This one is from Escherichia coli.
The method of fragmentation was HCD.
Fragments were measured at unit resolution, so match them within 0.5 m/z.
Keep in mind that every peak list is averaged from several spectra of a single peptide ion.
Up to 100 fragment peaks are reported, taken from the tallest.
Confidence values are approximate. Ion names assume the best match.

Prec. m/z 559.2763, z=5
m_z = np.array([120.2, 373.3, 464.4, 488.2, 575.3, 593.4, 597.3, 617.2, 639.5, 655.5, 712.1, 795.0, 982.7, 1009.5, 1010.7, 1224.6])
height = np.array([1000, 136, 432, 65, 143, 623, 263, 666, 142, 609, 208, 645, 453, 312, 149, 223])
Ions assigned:
120.2 imm F
464.4 y4
575.3 y5-18
593.4 y5
617.2 y16^3
655.5 y17^3
712.1 y19^3
795.0 y14^2
982.7 y17^2
1009.5 y9
1010.7 y9+i
1224.6 y11
Sequence: EAFSHSGLDFLNHLSKDETAEGFLK
P(correct): 90%
Calculated mass: 2791.3453 Da
Backbone bonds with an ion: 8 of 24
Residues the ladder does not order: E1-S6, G7-L8, F10-L11, N12-L14, S15-K16, D17-A20, G22-K25